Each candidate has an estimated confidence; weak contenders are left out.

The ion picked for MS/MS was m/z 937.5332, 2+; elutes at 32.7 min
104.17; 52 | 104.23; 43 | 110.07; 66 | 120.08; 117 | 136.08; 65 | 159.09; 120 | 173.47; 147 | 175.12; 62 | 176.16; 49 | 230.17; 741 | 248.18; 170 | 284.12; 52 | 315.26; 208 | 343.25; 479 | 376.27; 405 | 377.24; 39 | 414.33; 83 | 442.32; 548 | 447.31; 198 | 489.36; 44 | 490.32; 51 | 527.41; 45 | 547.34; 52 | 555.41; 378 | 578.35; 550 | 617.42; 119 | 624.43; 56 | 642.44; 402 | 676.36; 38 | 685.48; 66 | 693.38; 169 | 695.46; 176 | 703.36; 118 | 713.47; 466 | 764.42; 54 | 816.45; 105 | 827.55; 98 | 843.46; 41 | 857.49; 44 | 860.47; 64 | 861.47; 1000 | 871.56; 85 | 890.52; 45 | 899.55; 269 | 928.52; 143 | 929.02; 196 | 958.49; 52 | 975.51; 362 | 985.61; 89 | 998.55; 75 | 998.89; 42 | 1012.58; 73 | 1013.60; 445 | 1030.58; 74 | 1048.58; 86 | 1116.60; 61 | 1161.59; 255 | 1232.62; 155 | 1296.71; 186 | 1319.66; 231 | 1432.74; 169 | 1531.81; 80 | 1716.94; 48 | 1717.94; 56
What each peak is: y1 376.27; y2 447.31; y3 578.35; y4 693.38; y5 764.42; y6 861.47; y7 975.51; y8 1161.59; y9 1232.62; y10 1319.66; y11 1432.74; y12 1531.81; b1 343.25; b2 442.32; b3 555.41; b4 642.44; b5 713.47; b6 899.55; b7 1013.60; b10 1296.71; y4-NH3 676.36; y6-H2O 843.46; y7-NH3 958.49; b4-H2O 624.43; b5-H2O 695.46; a1 315.26; a2 414.33; a3 527.41; a5 685.48; a6 871.56; precursor-H2O²⁺ 928.52; precursor-NH3²⁺ 929.02; internal-PAD 284.12; imm W 159.09; whole tag 230.17
Suggested sequence: [TMT6plex]-LVLSAWNPADMAK[TMT6plex]
P(correct): 99%
Other possibilities: none
Monoisotopic mass: 1873.0537 Da
Error: -1.0 ppm
Cleavages seen: 12 of 12
Protein: Thymidylate synthase (CTHT_0019530, G0S337)
Protein positions: 183-195
Protein's organism: Chaetomium thermophilum
Stretches of unproven order: none

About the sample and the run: Material from Thermochaetoides thermophila was analysed. Sample conditions: strain: CGMCC 3.17990; material: mycelium; medium: CCM medium; time: 3 days growth; temperature: 30, 50 and 55 °C mixed in one TMT set; fraction: 5. The digestion used trypsin. MS instrument: Q Exactive Plus | fragmentation: HCD.